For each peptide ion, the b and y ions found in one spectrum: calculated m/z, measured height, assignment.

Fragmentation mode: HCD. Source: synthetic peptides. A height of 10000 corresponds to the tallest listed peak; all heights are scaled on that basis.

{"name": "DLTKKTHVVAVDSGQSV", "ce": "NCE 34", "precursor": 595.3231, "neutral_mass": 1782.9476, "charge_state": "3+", "msms": [[118.086, 4500, "y1"], [205.118, 10000, "y2"], [229.118, 1899, "b2"], [330.166, 600, "b3"], [412.735, 600, "b7^2"], [462.269, 1899, "b8^2"], [511.803, 1899, "b9^2"], [547.322, 4399, "b10^2"], [586.356, 300, "b5"], [596.856, 3101, "b11^2"], [654.370, 3501, "b12^2"], [687.404, 200, "b6"], [697.886, 1400, "b13^2"], [726.396, 1300, "b14^2"], [727.902, 100, "y14^2"], [790.426, 800, "b15^2"], [824.462, 300, "b7"], [833.942, 200, "b16^2"], [923.531, 600, "b8"], [1022.599, 500, "b9"], [1093.636, 300, "b10"], [1192.705, 200, "b11"]]}

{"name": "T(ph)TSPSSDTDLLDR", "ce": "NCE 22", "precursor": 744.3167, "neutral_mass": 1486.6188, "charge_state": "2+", "msms": [[175.119, 400, "y1"], [283.069, 3401, "b2"], [290.146, 800, "y2"], [370.101, 2200, "b3"], [403.230, 800, "y3"], [516.314, 500, "y4"], [559.770, 7300, "y10^2"], [603.286, 4900, "y11^2"], [631.341, 300, "y5"], [653.810, 200, "y12^2"], [732.389, 600, "y6"], [847.416, 900, "y7"], [934.448, 700, "y8"], [1021.480, 500, "y9"], [1118.532, 10000, "y10"], [1205.564, 1000, "y11"]]}

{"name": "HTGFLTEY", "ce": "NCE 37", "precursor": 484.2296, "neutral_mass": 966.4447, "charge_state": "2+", "msms": [[182.081, 10000, "y1"], [239.114, 5200, "b2"], [296.135, 1300, "b3"], [311.124, 200, "y2"], [443.204, 8101, "b4"], [556.288, 2400, "b5"], [657.336, 600, "b6"], [786.378, 400, "b7"]]}